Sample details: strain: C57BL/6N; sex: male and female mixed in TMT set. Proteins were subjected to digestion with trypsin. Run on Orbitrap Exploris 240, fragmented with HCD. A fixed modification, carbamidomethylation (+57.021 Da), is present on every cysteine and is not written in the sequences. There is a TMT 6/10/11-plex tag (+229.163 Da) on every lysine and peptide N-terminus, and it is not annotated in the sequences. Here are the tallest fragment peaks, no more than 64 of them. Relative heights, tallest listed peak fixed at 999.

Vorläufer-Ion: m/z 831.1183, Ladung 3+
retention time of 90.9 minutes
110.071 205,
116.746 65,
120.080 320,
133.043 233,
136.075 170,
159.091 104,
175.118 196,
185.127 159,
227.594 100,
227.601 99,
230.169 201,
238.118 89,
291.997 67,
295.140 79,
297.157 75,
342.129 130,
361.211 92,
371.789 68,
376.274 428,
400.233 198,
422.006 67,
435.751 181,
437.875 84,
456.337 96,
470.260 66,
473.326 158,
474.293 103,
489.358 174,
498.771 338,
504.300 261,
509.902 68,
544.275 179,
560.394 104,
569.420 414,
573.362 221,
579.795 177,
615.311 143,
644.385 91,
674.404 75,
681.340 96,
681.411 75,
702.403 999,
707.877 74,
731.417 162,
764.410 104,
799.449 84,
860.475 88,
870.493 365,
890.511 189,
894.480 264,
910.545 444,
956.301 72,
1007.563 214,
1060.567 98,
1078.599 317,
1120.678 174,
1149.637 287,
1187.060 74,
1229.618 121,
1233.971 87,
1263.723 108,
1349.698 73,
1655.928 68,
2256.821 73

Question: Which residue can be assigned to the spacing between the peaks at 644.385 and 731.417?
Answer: For a gap of 87.032, the match is serine (S), with residue mass 87.032.

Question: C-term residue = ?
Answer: R, that is, arginine.

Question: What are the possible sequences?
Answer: MLVEPACGAALAAIYSGILWR (confident, 99%)

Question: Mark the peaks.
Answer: y1+ (175.118) | y5+ (644.385) | y6+ (731.417) | y7+ (894.480) | y8+ (1007.563) | y9+ (1078.599) | y10+ (1149.637) | b1+ (361.211) | b2+ (474.293) | b3+ (573.362) | b4+ (702.403) | b5+ (799.449) | b6+ (870.493) | b10+ (1229.618) | a4+ (674.404) | imm. C(cam) (133.043) | imm. Y (136.075) | imm. W (159.091) | tag ion (230.169)

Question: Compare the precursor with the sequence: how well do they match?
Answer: Theoretical m/z 831.1183; mass error 0.0 ppm.